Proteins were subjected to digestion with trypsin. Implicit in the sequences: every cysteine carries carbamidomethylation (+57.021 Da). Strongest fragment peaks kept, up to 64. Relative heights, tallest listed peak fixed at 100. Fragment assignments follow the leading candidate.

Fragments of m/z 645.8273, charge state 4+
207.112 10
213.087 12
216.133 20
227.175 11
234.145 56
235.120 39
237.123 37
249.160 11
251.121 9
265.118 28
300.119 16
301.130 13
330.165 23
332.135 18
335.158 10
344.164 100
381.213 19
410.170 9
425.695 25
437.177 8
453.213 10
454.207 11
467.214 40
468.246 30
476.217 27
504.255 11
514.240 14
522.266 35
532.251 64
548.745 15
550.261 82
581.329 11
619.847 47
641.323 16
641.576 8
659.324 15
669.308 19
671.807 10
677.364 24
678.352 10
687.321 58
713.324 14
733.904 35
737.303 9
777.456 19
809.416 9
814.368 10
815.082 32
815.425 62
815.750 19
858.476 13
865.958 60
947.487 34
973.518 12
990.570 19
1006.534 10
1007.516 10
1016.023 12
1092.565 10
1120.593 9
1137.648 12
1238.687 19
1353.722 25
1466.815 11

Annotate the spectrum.
234.15 = y2 +SK, 381.21 = y3 +F, 468.25 = y4 +S, 581.33 = y5 +I, 777.46 = y7 +PV, 990.57 = y9 +GR, 1137.65 = y10 +F, 1238.69 = y11 +T, 619.85 = y11^2+, 1353.72 = y12 +D, 677.36 = y12^2+, 1466.82 = y13 +L, 733.90 = y13^2+, 865.96 = y15^2+ +TY, 947.49 = y16^2+ +Y, 1016.02 = y17^2+ +H, 815.08 = y21^3+, 235.12 = b2 +HP, 437.18 = b4 +DS, 550.26 = b5 +L, 687.32 = b6 +H, 344.16 = b6^2+, 425.70 = b7^2+ +Y, 476.22 = b8^2+ +T, 671.81 = b11^2+ +YLD, 216.13 = y2-H2O, 1007.52 = y17-NH3^2+, 332.14 = b3-H2O, 532.25 = b5-H2O, 669.31 = b6-H2O, 335.16 = b6-H2O^2+, 467.21 = b8-H2O^2+, 548.75 = b9-H2O^2+, 713.32 = b12-H2O^2+, 522.27 = a5, 659.32 = a6, 641.32 = prec-H2O^4+, 641.58 = prec-NH3^4+, 213.09 = int. PD, 237.12 = int. YT-CO, 265.12 = int. YT, 300.12 = int. PDS, 301.13 = int. HY, 330.17 = int. LDT

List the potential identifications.
HPDSLHYTYLDTFGRPVISFSK
Certainty: 99%

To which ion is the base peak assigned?
m/z 344.164 is assigned as b6^2+, that is, the first 6 residues (HPDSLH), charge 2+.